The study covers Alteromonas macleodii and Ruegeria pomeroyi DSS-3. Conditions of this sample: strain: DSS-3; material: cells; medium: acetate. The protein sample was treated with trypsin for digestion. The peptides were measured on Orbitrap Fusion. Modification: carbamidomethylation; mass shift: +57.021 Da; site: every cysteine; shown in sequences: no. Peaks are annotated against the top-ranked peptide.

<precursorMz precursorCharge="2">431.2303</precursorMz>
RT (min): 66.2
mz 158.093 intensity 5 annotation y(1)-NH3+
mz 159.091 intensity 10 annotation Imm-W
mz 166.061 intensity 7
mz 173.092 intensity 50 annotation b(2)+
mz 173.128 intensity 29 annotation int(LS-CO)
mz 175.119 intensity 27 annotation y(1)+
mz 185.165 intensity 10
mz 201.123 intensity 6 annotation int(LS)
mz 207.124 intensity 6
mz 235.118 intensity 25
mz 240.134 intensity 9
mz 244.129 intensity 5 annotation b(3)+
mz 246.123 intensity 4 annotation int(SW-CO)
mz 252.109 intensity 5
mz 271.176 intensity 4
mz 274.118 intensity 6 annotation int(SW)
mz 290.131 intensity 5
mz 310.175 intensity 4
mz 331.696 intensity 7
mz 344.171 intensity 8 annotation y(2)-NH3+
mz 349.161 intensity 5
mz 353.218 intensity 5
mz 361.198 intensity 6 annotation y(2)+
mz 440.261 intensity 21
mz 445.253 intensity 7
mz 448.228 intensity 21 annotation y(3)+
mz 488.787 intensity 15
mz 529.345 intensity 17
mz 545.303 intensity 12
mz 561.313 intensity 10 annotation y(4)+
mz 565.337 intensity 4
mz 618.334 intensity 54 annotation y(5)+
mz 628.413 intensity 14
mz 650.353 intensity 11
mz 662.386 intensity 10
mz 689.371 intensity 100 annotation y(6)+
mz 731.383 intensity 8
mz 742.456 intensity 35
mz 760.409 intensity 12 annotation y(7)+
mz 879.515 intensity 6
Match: TAAGLSWR
Confidence: 0.99
Mods: none
Monoisotopic mass: 860.4505 Da
Intensity explained: 58%
Protein: Protein-L-isoaspartate O-methyltransferase (pcm-1, Q5LU20)
Taxon: Ruegeria pomeroyi
Precursor neutral mass: 860.446 Da